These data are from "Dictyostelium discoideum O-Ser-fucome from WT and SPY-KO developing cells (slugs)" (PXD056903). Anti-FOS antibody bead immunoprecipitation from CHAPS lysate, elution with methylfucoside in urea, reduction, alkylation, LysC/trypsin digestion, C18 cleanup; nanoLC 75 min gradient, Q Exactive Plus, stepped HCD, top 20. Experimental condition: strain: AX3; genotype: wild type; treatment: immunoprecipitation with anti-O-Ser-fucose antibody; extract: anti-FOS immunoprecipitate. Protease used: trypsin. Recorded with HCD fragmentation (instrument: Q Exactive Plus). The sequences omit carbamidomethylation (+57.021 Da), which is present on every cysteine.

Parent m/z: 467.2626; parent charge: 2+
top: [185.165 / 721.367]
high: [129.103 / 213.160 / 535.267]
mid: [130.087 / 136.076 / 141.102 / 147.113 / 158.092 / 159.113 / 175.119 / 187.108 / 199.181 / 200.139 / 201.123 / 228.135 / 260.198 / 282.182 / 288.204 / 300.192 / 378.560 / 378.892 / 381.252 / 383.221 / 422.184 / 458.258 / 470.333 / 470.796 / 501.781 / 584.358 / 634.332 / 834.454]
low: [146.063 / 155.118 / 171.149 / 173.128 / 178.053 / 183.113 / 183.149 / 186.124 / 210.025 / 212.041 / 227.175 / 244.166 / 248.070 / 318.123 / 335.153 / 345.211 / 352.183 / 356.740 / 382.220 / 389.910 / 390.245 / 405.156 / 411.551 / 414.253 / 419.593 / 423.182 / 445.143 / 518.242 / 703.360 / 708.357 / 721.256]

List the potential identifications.
VLSVLSCR
Confidence in the match: 99%

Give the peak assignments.
m/z 158.092: y1-NH3
m/z 159.113: internal SV-CO
m/z 173.128: internal LS-CO
m/z 175.119: y1
m/z 183.113: internal LS-H2O
m/z 185.165: a2
m/z 187.108: internal SV
m/z 201.123: internal LS
m/z 213.160: b2
m/z 248.070: internal SC
m/z 282.182: b3-H2O
m/z 300.192: b3
m/z 318.123: y2-NH3
m/z 335.153: y2
m/z 352.183: y6-H2O^2+
m/z 381.252: b4-H2O
m/z 405.156: y3-NH3
m/z 422.184: y3
m/z 458.258: precursor-H2O^2+
m/z 518.242: y4-NH3
m/z 535.267: y4
m/z 634.332: y5
m/z 703.360: y6-H2O
m/z 721.367: y6
m/z 834.454: y7

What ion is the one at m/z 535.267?
What appears at m/z 535.267 is y4, namely the last 4 residues (LSCR), charge 1+.

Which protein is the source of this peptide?
Ethanolamine-phosphate cytidylyltransferase (pctA, Q55BZ4), residues 256 to 263.

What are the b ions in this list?
b2 and b3.

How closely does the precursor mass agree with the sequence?
The calculated value is m/z 467.2629, and the resulting error is -0.7 ppm.